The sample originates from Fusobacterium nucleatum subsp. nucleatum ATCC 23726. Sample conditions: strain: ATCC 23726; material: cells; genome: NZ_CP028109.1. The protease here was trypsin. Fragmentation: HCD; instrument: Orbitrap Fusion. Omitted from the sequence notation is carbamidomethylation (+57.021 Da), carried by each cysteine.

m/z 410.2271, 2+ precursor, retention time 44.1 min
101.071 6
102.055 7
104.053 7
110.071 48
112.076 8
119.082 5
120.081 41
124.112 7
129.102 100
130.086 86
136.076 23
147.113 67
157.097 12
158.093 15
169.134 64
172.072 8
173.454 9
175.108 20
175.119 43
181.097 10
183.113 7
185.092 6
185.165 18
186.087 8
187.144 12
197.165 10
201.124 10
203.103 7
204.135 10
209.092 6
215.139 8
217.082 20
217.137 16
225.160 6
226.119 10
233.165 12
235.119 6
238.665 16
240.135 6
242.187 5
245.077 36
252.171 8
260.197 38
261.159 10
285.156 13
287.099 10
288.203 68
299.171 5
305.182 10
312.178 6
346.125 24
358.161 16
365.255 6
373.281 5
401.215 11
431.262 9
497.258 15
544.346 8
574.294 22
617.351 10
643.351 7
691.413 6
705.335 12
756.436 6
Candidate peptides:
1. TTDEILK (confidence 50%)
2. TTDELLK (confidence 50%)
The sequence fits with Ile and with Leu.
Ions assigned (top candidate):
m/z 147.113: y1
m/z 260.197: y2
m/z 373.281: y3
m/z 617.351: y5
m/z 203.103: b2
m/z 129.102: y1-H2O
m/z 130.086: y1-NH3
m/z 242.187: y2-H2O
m/z 185.092: b2-H2O
m/z 175.108: a2
m/z 346.125: internal TDE
m/z 358.161: internal DEI
m/z 102.055: imm(E)